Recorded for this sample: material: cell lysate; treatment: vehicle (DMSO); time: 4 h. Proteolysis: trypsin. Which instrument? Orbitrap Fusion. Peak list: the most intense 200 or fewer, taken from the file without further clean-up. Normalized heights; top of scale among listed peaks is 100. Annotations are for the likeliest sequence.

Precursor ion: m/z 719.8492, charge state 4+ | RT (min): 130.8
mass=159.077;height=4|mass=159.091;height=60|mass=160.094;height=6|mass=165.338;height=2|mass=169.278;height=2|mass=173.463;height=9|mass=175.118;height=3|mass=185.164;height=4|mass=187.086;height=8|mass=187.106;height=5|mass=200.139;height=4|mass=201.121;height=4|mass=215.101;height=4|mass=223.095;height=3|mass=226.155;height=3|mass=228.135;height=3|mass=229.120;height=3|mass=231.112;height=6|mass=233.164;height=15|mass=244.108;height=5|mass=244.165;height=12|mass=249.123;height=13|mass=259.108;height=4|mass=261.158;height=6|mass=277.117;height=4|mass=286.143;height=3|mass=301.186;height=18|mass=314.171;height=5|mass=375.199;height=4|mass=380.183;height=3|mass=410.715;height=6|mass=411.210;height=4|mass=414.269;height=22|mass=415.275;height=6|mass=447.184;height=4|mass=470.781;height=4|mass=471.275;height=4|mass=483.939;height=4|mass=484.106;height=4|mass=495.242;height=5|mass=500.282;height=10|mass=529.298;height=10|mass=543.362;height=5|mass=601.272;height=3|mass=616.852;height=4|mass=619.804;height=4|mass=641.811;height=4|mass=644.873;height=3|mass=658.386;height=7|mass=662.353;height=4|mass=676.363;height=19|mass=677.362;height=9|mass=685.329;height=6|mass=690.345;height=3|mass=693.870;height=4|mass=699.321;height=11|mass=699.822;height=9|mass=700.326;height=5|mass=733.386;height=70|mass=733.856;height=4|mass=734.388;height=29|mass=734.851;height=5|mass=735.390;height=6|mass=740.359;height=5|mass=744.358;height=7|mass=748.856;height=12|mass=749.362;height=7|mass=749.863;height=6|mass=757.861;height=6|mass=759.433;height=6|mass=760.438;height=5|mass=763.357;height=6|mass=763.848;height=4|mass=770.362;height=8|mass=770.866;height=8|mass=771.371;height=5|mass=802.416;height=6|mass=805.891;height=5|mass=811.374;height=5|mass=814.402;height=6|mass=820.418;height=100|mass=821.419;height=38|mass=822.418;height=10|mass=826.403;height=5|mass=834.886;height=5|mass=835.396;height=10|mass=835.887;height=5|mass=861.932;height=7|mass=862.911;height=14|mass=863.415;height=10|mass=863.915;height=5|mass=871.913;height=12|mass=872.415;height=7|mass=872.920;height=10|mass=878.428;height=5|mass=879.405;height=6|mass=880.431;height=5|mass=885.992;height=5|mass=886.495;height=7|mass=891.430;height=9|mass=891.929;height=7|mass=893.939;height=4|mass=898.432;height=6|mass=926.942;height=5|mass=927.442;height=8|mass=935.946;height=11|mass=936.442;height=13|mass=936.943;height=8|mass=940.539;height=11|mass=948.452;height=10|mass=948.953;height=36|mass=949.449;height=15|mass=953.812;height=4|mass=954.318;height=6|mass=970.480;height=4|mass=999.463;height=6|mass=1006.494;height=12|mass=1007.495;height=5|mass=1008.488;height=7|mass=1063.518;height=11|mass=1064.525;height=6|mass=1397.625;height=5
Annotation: 244.165 -> y2 +PK, 301.186 -> y3 +G, 414.269 -> y4 +I, 529.298 -> y5 +D, 676.363 -> y6 +F, 733.386 -> y7 +G, 820.418 -> y8 +S, 410.715 -> y8++, 1006.494 -> y9 +W, 1063.518 -> y10 +G, 277.117 -> b2 +EF, 601.272 -> b10++, 757.861 -> b13++ +VDV, 814.402 -> b14++ +I, 871.913 -> b15++ +D, 935.946 -> b17++ +AG, 226.155 -> y2-H2O, 802.416 -> y8-H2O, 495.242 -> y9-NH3++, 259.108 -> b2-H2O, 641.811 -> b11-H2O++, 1397.625 -> b12-H2O, 699.321 -> b12-H2O++, 748.856 -> b13-H2O++, 805.891 -> b14-NH3++, 862.911 -> b15-H2O++, 898.432 -> b16-H2O++, 926.942 -> b17-H2O++, 249.123 -> a2, 187.106 -> internal VD-CO, 201.121 -> internal ID-CO, 215.101 -> internal VD, 229.120 -> internal ID, 244.108 -> internal GW, 314.171 -> internal VVD, 159.091 -> imm W, 160.094 -> imm W M+1, 415.275 -> y4 M+1, 677.362 -> y6 M+1, 699.822 -> b12-H2O++ M+1, 700.326 -> b12-H2O++ M+2, 734.388 -> y7 M+1, 735.390 -> y7 M+2, 749.362 -> b13-H2O++ M+1, 749.863 -> b13-H2O++ M+2, 821.419 -> y8 M+1, 822.418 -> y8 M+2, 863.415 -> b15-H2O++ M+1, 863.915 -> b15-H2O++ M+2, 872.415 -> b15++ M+1, 872.920 -> b15++ M+2, 927.442 -> b17-H2O++ M+1, 936.442 -> b17++ M+1, 936.943 -> b17++ M+2, 1007.495 -> y9 M+1, 1064.525 -> y10 M+1
Proposed sequence: EFSNETEHKVVDVIDAGWSGFDIGPK [99%]
Molecular formula: C129H190N32O43 | Mass error: +0.4 ppm | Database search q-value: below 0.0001 | From protein: Phosphoglycerate kinase (pgk, A0AA41K8E6) | Location: 283-308 | Species: Enterocloster citroniae | Neutral mass: 2875.368 Da